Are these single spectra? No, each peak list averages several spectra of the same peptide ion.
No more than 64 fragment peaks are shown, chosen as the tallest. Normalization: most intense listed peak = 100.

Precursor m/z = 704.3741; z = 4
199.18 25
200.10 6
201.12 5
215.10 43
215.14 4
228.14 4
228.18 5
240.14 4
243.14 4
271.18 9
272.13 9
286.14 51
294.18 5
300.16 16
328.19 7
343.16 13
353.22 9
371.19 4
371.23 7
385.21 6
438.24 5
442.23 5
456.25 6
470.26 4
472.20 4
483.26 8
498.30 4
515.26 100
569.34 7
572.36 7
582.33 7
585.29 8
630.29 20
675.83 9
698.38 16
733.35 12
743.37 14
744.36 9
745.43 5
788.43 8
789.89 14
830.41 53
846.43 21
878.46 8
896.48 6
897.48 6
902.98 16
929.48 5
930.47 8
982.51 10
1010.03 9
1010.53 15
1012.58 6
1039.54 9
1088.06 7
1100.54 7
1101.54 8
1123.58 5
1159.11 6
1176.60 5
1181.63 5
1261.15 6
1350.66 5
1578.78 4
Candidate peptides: {"VDALVAAGVDVLLIDSSHGH[+57.0215]SEGVLQR": "fairly high", "VDALVAAGVDVLLIDSSH[+57.0215]GHSEGVLQR": "very low"}
PTMs: carbamidomethylation on H20
Chemical formula: C121H200N36O41
Monoisotopic mass: 2813.4672 Da
Bond coverage: 16 of 26
From protein: Inosine-5'-monophosphate dehydrogenase (guaB, P0ADG7)
Location: 234-260
Matched peaks (best match):
199.18 25 none
200.10 6 int AAG
201.12 5 none
215.10 43 b2
215.14 4 none
228.14 4 int AGV
228.18 5 none
240.14 4 none
243.14 4 none
271.18 9 none
272.13 9 int GVD
286.14 51 b3
294.18 5 none
300.16 16 int DAL
328.19 7 int DVL
343.16 13 int AGVD
353.22 9 none
371.19 4 int GVDV
371.23 7 none
385.21 6 none
438.24 5 none
442.23 5 none
456.25 6 none
470.26 4 none
472.20 4 none
483.26 8 none
498.30 4 b5
515.26 100 none
569.34 7 b6
572.36 7 y5
582.33 7 none
585.29 8 none
630.29 20 none
675.83 9 y12^2+
698.38 16 none
733.35 12 y13^2+
743.37 14 none
744.36 9 none
745.43 5 none
788.43 8 y7
789.89 14 y14^2+
830.41 53 none
846.43 21 y15^2+
878.46 8 none
896.48 6 none
897.48 6 none
902.98 16 y16^2+
929.48 5 none
930.47 8 none
982.51 10 y8
1010.03 9 y18^2+
1010.53 15 y18^2+ isotope
1012.58 6 none
1039.54 9 y9
1088.06 7 y20^2+
1100.54 7 none
1101.54 8 none
1123.58 5 y21^2+
1159.11 6 y22^2+
1176.60 5 y10
1181.63 5 none
1261.15 6 none
1350.66 5 y12
1578.78 4 y14

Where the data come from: The sample material stems from Escherichia coli. Note that fragmentation was by HCD.